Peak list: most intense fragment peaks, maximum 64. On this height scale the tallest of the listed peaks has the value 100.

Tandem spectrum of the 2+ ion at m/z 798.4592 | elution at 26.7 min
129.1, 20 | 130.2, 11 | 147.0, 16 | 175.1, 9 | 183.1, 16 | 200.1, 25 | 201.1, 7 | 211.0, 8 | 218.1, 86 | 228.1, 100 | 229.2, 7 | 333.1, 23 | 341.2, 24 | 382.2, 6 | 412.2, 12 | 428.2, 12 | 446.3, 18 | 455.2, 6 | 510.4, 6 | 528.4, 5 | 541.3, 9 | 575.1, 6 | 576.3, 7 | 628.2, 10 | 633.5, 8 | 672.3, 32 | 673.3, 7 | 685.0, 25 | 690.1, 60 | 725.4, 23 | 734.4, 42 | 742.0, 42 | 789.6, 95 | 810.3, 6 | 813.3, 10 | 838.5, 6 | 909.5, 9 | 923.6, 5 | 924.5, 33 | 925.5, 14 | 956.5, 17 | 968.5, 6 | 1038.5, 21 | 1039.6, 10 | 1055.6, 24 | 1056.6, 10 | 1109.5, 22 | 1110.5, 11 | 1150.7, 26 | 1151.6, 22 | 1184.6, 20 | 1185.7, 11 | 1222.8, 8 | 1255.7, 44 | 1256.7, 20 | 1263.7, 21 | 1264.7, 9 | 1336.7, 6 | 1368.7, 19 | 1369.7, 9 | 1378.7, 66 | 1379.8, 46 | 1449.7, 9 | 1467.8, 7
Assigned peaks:
y1-H2O 129.1
y1 147.0
a2 or y2-H2O 200.1
b2-NH3 211.0
y2 218.1
b2 228.1
y3 333.1
b3 341.2
b4 412.2
y4-H2O 428.2
y4 446.3
y9²⁺ 528.4
b5 541.3
y5 575.1
y11²⁺ 628.2
y6 672.3
y6 iso1 673.3
y12²⁺ 685.0
b12²⁺ 690.1
b13²⁺ 725.4
y13²⁺ 742.0
p-H2O²⁺ 789.6
b8 924.5
b8 iso1 925.5
y8 956.5
y9-NH3 1038.5
y9-NH3 iso1 1039.6
y9 1055.6
y9 iso1 1056.6
b10 1150.7
b10 iso1 1151.6
y10 1184.6
y10 iso1 1185.7
y11 1255.7
y11 iso1 1256.7
b11 1263.7
b11 iso1 1264.7
y12 1368.7
y12 iso1 1369.7
b12 1378.7
b12 iso1 1379.8
b13 1449.7
Likeliest peptide: INIAEVRKPELDAK (firm)
Modifications: none | Formula: C70H122N20O22 | Error: -0.3 ppm | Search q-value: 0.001 | Observed mass: 1594.904 Da | Termini: one end was not made by the enzyme

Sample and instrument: Digestion of the proteins employed trypsin. MS instrument: Orbitrap Fusion | fragmentation: HCD. MS2 resolution: low (0.5 m/z tolerance).